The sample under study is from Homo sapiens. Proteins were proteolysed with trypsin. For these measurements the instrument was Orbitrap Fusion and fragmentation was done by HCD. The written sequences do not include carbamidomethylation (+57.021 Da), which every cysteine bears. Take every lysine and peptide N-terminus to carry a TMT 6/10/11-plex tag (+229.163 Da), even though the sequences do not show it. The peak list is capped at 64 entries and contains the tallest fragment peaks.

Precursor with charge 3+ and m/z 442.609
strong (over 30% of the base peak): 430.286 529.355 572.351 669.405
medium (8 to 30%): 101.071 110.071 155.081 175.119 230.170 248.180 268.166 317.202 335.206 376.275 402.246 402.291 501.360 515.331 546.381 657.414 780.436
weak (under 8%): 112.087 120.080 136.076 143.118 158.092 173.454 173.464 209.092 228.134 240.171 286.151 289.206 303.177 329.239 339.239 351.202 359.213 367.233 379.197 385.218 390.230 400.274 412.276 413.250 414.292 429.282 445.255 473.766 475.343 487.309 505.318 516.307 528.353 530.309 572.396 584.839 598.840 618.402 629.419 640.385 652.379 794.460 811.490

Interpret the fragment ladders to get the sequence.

The precursor sits at m/z 442.609 with charge 3+, so the neutral mass is 1324.805 Da.

The y ions, taken from the C-terminus, build up from water plus a proton (19.018):
y1 175.119: +156.101 = R
y2 303.177: +128.058 = Q
y3 402.246: +99.069 = V
y4 515.331: +113.085 = L/I
y5 572.351: +57.020 = G
y6 669.405: +97.054 = P
Delta mass, final y ion to intact peptide (MH+): 656.41 = an unassigned stretch

b ions: N-terminus first, starting mass one proton (1.007):
b1 317.202: +316.195 = S with the terminal +229.16
b2 430.286: +113.084 = L/I
b3 529.355: +99.069 = V
b4 657.414: +128.059 = Q
b6 811.490: +154.076 = maybe G + P; order not shown

Result: SLVQPGIVQR, 1324.803 Da (calculated). These steps cannot tell L from I.

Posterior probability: 0.99
Identified fragments: imm(Q) (101.071), imm(R-NH3) (112.087), internal PG (155.081), y1-NH3 (158.092), y1 (175.119), internal VQ (228.134), tag ion (230.170), internal PGI (268.166), y2-NH3 (286.151), a1 (289.206), y2 (303.177), b1 (317.202), y6 2+ (335.206), internal PGIV (367.233), y3-NH3 (385.218), y3 (402.246), a2 (402.291), b2-H2O (412.276), b2 (430.286), a3 (501.360), y4 (515.331), b3 (529.355), y5 (572.351), a4 (629.419), b4-NH3 (640.385), y6-NH3 (652.379), b4 (657.414), y6 (669.405), y7-NH3 (780.436), b6-NH3 (794.460), b6 (811.490)